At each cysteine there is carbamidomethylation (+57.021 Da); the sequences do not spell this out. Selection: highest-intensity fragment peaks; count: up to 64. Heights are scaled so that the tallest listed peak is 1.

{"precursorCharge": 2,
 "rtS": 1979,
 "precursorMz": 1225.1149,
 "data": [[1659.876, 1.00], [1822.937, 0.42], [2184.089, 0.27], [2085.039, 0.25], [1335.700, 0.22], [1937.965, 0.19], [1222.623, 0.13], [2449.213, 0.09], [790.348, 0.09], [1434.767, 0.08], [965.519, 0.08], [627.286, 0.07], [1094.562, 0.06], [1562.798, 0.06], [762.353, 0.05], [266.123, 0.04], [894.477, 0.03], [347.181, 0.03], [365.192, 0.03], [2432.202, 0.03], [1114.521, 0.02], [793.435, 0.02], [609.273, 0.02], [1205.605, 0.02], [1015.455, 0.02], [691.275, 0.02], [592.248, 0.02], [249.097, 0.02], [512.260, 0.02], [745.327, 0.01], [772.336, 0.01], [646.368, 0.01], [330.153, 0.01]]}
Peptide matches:
* HQVFDYPQVLQEATFCVVLR, 99%
Modifications: only the fixed ones
Precursor error: -4.4 ppm
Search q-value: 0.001
Source protein: Exostosin-2 (EXT2, Q93063)
Organism: Homo sapiens
Neutral mass: 2448.215 Da
Residues the ladder does not order: H1-Q2, P7-Q8, C16-R20
Peak assignments:
ion	m/z
b2-NH3	249.097
b2	266.123
b3-H2O	347.181
b3	365.192
b4	512.260
b5-H2O	609.273
b5	627.286
y5	646.368
a6	762.353
b6-H2O	772.336
b6	790.348
y6	793.435
y7	894.477
y8	965.519
b8	1015.455
y9	1094.562
b9	1114.521
y10-NH3	1205.605
y10	1222.623
y11	1335.700
y12	1434.767
y14	1659.876
y15	1822.937
y16	1937.965
y17	2085.039
y18	2184.089
precursor	2449.213

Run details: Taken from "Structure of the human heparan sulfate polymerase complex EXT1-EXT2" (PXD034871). Biological source: Homo sapiens. Quality control of a purified recombinant human EXT1-EXT2 heparan sulfate polymerase complex, secreted from FreeStyle 293-F cells, before cryo-EM structure determination. A single proteomic run of the purified protein was made to confirm its composition. The sample: strain: FreeStyle 293-F; material: purified recombinant protein complex (EXT1-EXT2); genotype: co-expression of N-terminally truncated EXT1 and EXT2 (His-tagged, secreted); extract: in-gel trypsin digest. The sample was digested using trypsin. Which instrument? Q Exactive.